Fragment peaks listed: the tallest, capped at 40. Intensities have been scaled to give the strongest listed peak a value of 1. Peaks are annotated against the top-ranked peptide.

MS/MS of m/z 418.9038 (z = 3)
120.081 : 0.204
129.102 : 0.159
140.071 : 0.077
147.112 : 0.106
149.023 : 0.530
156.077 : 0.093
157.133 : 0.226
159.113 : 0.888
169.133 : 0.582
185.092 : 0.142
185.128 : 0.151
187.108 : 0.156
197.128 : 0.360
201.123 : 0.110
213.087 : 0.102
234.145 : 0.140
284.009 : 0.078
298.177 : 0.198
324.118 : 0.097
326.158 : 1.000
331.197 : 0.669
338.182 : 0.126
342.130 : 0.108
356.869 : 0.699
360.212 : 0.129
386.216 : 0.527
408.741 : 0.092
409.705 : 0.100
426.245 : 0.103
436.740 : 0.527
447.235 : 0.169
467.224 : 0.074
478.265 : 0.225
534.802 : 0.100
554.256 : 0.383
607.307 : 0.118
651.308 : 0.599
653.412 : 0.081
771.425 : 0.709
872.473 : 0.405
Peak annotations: 156.077 = y(1); 159.113 = a(2); 187.108 = b(2); 298.177 = internal PVT; 356.869 = y(10)+++; 386.216 = y(7)++; 426.245 = internal TPAR; 436.740 = y(8)++; 447.235 = y(4); 534.802 = y(10)++; 771.425 = y(7); 872.473 = y(8)
First choice: SVPVTPARPPPH
P(correct): 90%
Modified residues: none | Formula: C57H91N17O15 | Precursor error: +1.2 ppm | Matched intensity: 40% | Backbone bonds with an ion: 5 of 11 | Protein: Cell division cycle-associated protein 3 (CDCA3, Q99618) | Residues: 6-17 | Protein's organism: Homo sapiens | Precursor neutral mass: 1253.690 Da | Residues the ladder does not order: S1-V2, P3-V4, P6-R8

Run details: Sample organism: Homo sapiens. MS/MS fragmentation: HCD.